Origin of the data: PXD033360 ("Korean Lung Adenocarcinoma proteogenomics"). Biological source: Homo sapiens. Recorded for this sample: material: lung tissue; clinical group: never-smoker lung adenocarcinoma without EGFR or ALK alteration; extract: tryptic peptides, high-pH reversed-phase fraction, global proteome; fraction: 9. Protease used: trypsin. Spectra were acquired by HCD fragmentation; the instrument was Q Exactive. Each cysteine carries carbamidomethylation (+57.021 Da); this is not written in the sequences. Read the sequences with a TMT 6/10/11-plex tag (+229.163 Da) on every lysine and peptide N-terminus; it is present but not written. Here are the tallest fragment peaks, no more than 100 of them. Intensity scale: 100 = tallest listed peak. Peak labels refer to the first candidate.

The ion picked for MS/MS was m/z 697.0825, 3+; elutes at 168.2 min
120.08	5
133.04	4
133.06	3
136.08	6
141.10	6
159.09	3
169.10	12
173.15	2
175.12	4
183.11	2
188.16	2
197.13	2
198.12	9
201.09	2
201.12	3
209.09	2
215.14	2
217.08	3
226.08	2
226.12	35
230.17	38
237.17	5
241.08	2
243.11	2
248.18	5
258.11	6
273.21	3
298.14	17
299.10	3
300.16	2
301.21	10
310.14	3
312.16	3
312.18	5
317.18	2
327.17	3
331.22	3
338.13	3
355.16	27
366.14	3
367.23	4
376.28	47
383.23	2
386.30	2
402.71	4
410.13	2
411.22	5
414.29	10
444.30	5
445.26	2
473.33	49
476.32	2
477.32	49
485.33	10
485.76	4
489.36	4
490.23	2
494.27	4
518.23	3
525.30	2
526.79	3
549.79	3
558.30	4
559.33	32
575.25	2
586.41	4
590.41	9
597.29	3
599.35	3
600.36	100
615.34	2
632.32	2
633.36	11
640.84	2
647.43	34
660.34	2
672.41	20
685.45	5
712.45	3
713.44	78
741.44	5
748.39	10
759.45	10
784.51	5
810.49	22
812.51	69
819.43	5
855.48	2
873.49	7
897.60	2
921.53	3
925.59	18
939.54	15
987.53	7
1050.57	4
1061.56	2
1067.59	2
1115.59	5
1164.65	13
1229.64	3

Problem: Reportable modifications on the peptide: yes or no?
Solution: The answer is no.

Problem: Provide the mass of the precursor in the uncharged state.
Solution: 2088.226 Da, the result of (m/z minus 1.00728) times 3.

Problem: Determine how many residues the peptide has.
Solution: Its length is 15 residues.

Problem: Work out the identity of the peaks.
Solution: 376.28 -> y1 | 477.32 -> y2 | 590.41 -> y3 | 647.43 -> y4 | 810.49 -> y5 | 939.54 -> y6 | 1067.59 -> y7 | 1164.65 -> y8 | 301.21 -> b1 | 414.29 -> b2 | 485.33 -> b3 | 600.36 -> b4 | 713.44 -> b5 | 812.51 -> b6 | 925.59 -> b7 | 921.53 -> y6-18 | 1050.57 -> y7-17 | 525.30 -> y7-18^2+ | 273.21 -> a1 | 386.30 -> a2 | 685.45 -> a5 | 784.51 -> a6 | 897.60 -> a7 | 197.13 -> internal IT-18 | 198.12 -> internal PQ-28 | 215.14 -> internal IT | 226.12 -> internal PQ | 258.11 -> internal QE | 300.16 -> internal LAD | 355.16 -> internal PQE | 518.23 -> internal PQEY | 575.25 -> internal PQEYG | 136.08 -> imm. Y | 230.17 -> cleaved tag

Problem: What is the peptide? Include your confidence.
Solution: ALADIVIPQEYGITK
Chance of being right: 99%

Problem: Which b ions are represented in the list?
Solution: b1, b2, b3, b4, b5, b6 and b7.

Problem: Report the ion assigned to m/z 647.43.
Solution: Ion: y4. m/z: 647.43. Corresponds to the last 4 residues (GITK), charge 1+.

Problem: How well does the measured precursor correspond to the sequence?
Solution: The calculated m/z equals 697.0818; accordingly, the error equals +1.0 ppm.

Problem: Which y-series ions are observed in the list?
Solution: y1, y2, y3, y4, y5, y6, y7 and y8.